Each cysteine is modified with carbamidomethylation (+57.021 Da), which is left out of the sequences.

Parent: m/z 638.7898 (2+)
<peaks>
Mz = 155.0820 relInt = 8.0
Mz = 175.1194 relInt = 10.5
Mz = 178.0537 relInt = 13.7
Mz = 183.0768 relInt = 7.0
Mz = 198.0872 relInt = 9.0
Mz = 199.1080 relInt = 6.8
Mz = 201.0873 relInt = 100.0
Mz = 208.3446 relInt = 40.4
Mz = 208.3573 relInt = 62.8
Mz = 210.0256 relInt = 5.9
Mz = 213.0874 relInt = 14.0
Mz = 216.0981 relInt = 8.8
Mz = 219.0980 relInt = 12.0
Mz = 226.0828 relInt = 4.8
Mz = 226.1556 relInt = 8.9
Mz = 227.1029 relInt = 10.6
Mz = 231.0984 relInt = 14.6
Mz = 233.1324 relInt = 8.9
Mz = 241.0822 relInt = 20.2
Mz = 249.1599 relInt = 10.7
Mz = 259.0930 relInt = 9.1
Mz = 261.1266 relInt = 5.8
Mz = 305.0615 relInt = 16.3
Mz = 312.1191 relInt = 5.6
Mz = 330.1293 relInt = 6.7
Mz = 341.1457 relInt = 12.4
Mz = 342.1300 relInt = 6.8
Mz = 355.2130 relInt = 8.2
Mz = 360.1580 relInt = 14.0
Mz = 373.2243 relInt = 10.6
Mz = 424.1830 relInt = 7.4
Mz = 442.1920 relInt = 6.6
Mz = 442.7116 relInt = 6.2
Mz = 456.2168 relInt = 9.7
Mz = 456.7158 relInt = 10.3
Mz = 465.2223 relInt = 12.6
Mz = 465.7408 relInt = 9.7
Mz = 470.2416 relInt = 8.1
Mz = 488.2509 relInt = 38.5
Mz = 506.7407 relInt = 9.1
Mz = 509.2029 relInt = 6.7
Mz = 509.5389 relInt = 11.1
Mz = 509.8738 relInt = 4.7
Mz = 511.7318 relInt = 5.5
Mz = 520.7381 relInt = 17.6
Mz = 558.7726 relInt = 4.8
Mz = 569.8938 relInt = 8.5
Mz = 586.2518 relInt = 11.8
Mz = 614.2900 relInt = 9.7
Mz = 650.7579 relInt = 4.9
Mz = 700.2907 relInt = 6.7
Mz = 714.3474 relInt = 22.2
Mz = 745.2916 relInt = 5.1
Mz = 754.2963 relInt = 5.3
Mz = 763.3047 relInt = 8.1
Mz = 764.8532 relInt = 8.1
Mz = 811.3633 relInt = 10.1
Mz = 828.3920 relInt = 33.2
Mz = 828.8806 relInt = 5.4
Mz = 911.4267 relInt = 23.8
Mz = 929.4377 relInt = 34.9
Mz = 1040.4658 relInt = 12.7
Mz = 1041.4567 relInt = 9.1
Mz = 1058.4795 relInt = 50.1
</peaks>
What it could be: {"KPFDPENTEEA": "99%"}
Mods: none
Chemical formula: C55H81N13O22
Explained intensity: 65%
Bonds covered: 7 of 10
Precursor neutral mass: 1275.565 Da
Residues the ladder does not order: K1-P2, P5-E6, E10-A11
Annotation:
ion	m/z
y2	219.0980
b2	226.1556
b3	373.2243
b4	488.2509
b6	714.3474
b7	828.3920
b8	929.4377
b8^2	465.2223
b9	1058.4795
y2-18	201.0873
y3-18	330.1293
b3-18	355.2130
b4-18	470.2416
b7-17	811.3633
b8-18	911.4267
b8-18^2	456.2168
b9-18	1040.4658
b9-17	1041.4567
b9-18^2	520.7381
int NT-18	198.0872
int PE-28	199.1080
int DP	213.0874
int NT	216.0981
int PE	227.1029
int TE	231.0984
int EE-18	241.0822
int EE	259.0930
int PEN	341.1457
int DPE	342.1300
int PFD	360.1580
int PENT	442.1920
int PFDPE	586.2518
int PFDPEN	700.2907
b8-18^2 M+1	456.7158

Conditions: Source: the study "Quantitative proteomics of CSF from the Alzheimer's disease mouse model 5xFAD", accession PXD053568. Sample organism: Mus musculus. The sample: material: cerebrospinal fluid. The peptides result from digestion with trypsin. How were the spectra acquired? On Q Exactive HF, using HCD.